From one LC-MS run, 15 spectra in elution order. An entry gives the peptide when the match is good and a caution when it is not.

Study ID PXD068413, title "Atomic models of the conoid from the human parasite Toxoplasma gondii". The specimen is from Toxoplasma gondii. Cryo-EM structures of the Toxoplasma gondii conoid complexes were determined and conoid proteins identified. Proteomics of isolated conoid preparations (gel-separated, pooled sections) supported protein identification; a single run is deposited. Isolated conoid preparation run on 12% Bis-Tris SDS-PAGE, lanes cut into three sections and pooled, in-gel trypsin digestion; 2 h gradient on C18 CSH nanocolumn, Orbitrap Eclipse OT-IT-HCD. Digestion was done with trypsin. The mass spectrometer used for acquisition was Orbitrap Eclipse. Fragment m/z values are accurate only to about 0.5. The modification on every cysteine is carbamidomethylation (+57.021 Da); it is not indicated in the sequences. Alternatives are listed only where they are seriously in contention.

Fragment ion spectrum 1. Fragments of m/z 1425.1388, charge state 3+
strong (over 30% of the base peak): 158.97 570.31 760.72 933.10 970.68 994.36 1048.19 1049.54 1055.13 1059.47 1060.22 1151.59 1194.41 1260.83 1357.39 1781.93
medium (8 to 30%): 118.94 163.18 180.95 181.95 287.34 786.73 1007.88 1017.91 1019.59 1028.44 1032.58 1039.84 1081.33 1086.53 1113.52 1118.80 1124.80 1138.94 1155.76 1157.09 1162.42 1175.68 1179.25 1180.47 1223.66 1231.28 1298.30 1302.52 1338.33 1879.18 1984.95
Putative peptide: no peptide assigned
Observed mass: 4272.395 Da

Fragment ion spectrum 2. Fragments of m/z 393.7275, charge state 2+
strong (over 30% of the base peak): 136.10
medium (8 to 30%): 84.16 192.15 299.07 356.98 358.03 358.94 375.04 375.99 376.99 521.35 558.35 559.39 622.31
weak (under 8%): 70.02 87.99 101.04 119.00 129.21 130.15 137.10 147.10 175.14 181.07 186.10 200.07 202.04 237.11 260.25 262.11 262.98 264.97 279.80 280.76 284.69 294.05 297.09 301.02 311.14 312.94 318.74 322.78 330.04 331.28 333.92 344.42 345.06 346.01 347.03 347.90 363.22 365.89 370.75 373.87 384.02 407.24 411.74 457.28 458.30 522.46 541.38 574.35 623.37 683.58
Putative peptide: unidentified
Observed mass: 785.440 Da

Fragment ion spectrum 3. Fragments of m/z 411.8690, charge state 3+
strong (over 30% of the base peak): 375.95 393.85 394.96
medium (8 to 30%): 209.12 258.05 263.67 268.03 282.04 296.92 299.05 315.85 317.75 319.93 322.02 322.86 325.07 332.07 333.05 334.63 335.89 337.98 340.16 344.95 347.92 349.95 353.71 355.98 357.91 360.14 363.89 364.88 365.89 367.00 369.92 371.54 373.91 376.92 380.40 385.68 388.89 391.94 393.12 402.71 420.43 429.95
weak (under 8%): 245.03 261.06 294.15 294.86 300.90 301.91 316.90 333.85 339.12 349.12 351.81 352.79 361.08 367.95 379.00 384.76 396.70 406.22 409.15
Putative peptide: no peptide assigned
Observed mass: 1232.585 Da

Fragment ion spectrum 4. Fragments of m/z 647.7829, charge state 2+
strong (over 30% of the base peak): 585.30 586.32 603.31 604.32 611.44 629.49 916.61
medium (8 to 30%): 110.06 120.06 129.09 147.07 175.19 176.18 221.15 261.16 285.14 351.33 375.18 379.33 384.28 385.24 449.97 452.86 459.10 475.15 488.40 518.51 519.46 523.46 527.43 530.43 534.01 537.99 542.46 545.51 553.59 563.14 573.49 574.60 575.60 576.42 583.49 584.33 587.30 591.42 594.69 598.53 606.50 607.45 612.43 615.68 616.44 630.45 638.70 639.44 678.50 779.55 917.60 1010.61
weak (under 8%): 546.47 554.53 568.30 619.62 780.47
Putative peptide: not identified
Observed mass: 1293.551 Da

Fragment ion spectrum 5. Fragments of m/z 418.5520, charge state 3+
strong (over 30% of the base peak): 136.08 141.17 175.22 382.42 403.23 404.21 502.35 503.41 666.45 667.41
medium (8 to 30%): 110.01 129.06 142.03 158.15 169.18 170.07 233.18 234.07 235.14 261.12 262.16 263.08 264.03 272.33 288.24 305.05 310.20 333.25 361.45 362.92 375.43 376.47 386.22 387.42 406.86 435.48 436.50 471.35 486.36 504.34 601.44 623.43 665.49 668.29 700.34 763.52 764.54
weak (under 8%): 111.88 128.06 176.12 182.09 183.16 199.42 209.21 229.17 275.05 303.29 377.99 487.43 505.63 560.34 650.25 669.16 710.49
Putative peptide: QALACSHTLPR
ID confidence: high
Modifications: only the fixed ones; Precursor error: -0.4 ppm; Protein's organism: Toxoplasma gondii; Observed mass: 1252.634 Da; Residues whose order the peaks leave open: Q1-L3, A4-C5
Ion assignments:
110.01	immonium H
158.15	y1-17
175.22	y1
182.09	b2-18
183.16	b2-17
272.33	y2
303.29	y5-18^2
435.48	b8^2
471.35	y8^2
486.36	y4
487.43	y4 iso1
623.43	y5
710.49	y6

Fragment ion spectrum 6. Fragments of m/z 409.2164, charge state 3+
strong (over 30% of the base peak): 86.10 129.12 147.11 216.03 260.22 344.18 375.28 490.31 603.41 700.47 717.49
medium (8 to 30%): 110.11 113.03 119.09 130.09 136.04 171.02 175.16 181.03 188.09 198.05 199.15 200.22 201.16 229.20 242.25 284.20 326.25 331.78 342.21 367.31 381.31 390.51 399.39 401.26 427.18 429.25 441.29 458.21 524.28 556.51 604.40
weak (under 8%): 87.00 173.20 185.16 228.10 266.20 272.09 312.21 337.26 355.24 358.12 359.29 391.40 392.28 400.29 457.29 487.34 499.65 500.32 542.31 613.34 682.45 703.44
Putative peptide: not identified
Observed mass: 1224.627 Da

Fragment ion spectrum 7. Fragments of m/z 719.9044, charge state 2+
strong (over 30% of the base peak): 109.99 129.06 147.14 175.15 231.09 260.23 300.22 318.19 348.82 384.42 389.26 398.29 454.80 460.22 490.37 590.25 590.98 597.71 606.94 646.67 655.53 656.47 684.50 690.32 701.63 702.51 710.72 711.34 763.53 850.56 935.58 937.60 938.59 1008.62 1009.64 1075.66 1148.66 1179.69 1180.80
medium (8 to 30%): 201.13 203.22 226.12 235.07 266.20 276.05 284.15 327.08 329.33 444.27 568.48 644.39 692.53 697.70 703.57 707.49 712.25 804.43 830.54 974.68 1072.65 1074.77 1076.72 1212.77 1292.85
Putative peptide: TREHTAVLAAELK
ID confidence: high
Modifications: none; Precursor error: +0.2 ppm; Protein's organism: Toxoplasma gondii; Observed mass: 1437.794 Da; Residues whose order the peaks leave open: T1-A6, L8-A9
Ion assignments:
109.99	immonium H
129.06	y1-18
147.14	y1
260.23	y2
348.82	b6^2
389.26	y3
460.22	y4
644.39	y6
711.34	prec-18^2
1179.69	b11
1180.80	b11 iso1
1292.85	b12

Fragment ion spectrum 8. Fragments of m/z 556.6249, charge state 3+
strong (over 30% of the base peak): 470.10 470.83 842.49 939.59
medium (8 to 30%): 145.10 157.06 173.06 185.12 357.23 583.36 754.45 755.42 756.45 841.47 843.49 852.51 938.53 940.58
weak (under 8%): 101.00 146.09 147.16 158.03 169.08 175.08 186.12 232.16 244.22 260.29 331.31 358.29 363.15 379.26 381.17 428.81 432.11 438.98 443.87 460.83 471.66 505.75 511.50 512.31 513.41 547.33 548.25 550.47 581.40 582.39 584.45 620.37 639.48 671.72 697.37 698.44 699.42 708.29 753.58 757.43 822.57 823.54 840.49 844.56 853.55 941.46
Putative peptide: none found
Observed mass: 1666.853 Da

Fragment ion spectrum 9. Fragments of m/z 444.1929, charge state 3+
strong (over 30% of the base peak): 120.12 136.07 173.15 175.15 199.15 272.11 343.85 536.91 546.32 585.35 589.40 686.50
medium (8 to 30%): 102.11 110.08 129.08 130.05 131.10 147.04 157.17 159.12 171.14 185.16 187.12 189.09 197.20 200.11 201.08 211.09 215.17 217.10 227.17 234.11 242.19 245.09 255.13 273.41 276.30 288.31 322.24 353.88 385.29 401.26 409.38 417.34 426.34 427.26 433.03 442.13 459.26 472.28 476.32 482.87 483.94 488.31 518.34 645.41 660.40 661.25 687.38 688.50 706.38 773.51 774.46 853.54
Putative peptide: no peptide assigned
Observed mass: 1329.557 Da

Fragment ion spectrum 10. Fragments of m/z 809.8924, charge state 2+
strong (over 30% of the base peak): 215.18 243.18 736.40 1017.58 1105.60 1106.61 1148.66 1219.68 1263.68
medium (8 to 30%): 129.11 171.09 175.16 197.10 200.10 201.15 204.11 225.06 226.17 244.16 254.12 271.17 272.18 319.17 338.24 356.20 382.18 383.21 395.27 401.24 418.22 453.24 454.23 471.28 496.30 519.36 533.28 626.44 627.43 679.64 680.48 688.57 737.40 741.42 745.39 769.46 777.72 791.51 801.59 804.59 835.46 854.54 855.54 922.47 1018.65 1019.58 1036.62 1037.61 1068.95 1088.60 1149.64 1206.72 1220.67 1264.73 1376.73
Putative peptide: no confident match
Observed mass: 1617.770 Da

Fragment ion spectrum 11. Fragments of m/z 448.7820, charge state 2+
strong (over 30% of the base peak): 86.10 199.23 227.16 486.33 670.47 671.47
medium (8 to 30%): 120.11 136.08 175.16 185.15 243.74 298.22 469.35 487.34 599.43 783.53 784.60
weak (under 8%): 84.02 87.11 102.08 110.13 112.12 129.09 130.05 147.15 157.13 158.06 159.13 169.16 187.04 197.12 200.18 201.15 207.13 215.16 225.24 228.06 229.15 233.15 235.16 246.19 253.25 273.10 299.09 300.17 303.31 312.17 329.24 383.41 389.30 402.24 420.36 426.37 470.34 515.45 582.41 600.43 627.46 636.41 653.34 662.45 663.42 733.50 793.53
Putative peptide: LLALPVDR
ID confidence: high
Modifications: none; Precursor error: +0.4 ppm; Protein's organism: Toxoplasma gondii; Observed mass: 895.549 Da; Residues whose order the peaks leave open: V6-D7
Ion assignments:
157.13	y1-18
175.16	y1
199.23	a2
227.16	b2
243.74	y4^2
298.22	b3
389.30	y3
469.35	y4-17
470.34	y4-17 iso1
486.33	y4
487.34	y4 iso1
582.41	y5-17
599.43	y5
600.43	y5 iso1
670.47	y6
671.47	y6 iso1
783.53	y7
784.60	y7 iso1

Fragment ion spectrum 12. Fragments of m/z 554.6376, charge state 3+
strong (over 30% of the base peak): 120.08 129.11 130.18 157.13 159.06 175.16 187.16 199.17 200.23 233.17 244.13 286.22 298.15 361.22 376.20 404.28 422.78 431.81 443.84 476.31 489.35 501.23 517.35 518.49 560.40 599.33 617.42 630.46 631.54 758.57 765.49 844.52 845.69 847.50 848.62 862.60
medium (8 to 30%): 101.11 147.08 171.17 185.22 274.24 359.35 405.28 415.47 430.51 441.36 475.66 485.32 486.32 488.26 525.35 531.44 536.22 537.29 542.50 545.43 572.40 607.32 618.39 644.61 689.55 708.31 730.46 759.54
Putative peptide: none found
Observed mass: 1660.891 Da

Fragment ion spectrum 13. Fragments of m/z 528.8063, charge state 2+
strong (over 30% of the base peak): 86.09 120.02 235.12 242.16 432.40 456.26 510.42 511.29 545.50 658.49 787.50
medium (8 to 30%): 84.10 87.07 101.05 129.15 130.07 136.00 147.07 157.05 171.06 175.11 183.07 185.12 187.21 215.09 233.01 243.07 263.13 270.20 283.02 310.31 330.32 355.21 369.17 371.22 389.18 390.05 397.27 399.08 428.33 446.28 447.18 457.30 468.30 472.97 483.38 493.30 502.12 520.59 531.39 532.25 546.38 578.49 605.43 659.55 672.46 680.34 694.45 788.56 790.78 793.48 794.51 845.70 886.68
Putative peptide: not identified
Observed mass: 1055.598 Da

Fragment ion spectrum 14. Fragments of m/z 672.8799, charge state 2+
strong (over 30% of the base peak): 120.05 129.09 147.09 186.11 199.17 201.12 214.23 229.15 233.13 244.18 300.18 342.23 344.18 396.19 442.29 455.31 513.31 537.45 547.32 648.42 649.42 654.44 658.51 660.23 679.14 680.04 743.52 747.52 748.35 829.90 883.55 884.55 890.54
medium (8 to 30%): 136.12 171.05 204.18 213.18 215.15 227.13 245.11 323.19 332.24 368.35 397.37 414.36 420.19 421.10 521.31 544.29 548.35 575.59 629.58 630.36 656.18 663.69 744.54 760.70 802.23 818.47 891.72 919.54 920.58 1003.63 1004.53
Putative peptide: DLLLFGSGQAVPK
ID confidence: very high
Modifications: none; Precursor error: +0.3 ppm; Protein's organism: Toxoplasma gondii; Observed mass: 1343.745 Da; Residues whose order the peaks leave open: D1-L2, G6-S7, G8-Q9, A10-V11
Ion assignments:
120.05	immonium F
129.09	y1-18
147.09	y1
201.12	a2
227.13	y2-17
229.15	b2
244.18	y2
300.18	y6^2
342.23	b3
414.36	y4
455.31	b4
743.52	y8
744.54	y8 iso1
890.54	y9
891.72	y9 iso1
1003.63	y10

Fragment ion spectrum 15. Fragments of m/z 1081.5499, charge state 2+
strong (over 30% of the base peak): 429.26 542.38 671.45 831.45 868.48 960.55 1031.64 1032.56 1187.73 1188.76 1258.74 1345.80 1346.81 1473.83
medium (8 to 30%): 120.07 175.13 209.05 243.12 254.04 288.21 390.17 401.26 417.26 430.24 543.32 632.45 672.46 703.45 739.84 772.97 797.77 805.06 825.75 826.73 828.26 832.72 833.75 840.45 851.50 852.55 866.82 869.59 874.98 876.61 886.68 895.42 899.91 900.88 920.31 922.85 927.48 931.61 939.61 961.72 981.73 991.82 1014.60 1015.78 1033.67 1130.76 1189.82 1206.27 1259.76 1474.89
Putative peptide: unknown
Observed mass: 2161.085 Da